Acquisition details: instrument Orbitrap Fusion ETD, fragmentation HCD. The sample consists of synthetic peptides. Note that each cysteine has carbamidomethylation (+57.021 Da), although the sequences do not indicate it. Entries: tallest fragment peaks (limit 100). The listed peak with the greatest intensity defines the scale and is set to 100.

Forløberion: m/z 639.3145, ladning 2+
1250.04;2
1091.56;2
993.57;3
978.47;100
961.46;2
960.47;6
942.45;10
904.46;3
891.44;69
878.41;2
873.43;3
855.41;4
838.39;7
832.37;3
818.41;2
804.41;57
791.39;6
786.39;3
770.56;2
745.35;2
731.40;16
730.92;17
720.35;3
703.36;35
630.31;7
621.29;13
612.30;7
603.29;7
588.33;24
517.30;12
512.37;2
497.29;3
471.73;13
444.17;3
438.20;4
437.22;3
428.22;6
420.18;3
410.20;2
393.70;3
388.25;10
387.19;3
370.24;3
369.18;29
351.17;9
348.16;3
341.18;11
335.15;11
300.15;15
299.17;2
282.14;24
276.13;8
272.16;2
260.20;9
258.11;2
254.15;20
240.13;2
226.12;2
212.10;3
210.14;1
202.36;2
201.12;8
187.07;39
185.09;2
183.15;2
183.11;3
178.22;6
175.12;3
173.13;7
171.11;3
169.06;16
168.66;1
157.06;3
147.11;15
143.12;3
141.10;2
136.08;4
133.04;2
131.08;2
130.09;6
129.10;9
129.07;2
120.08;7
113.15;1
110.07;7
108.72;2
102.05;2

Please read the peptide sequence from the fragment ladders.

Neutral mass 1276.614 Da (precursor m/z 639.3145, 2+).

y ions read from the C-terminal end; the starting point is water plus a proton (19.018):
y1 147.11: +128.09 = K
y2 260.20: +113.09 = L/I
y3 388.25: +128.05 = Q
y4 517.30: +129.05 = E
y5 588.33: +71.03 = A
y6 703.36: +115.03 = D
y7 804.41: +101.05 = T
y8 891.44: +87.03 = S
y9 978.47: +87.03 = S
y10 1091.56: +113.09 = L/I
From the last y ion to the intact peptide (MH+): 186.06 = a gap that could be W, or A + D, or E + G

Starting from a proton (1.007), the b series reads from the N-terminus:
b? 187.07: +186.06 = a gap that could be W, or A + D, or E + G
b? 300.15: +113.08 = L/I
b? 387.19: +87.04 = S

What the steps support is <gap 186.06>LSSTDAEQLK; they leave the rest open. I and L are not distinguished.

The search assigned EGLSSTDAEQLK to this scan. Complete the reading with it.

- EG: calculated 186.064, observed 186.06
The whole peptide comes to 1276.615 Da, against 1276.614 measured.

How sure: 0.99
Interpreted peaks:
  147.11 y_1
  260.20 y_2
  388.25 y_3
  517.30 y_4
  588.33 y_5
  703.36 y_6
  804.41 y_7
  891.44 y_8
  978.47 y_9
  1091.56 y_10
  187.07 b_2
  300.15 b_3
  387.19 b_4
  129.10 y_1-H2O
  130.09 y_1-NH3
  370.24 y_3-H2O
  393.70 y_7-H2O^2+
  873.43 y_8-H2O
  437.22 y_8-H2O^2+
  169.06 b_2-H2O
  282.14 b_3-H2O
  369.18 b_4-H2O
  102.05 a_1
  272.16 a_3
  630.31 p-H2O^2+
  143.12 internal GL-CO
  171.11 internal GL
  173.13 internal LS-CO
  183.11 internal LS-H2O
  201.12 internal LS
  258.11 internal EQ
  444.17 internal DAEQ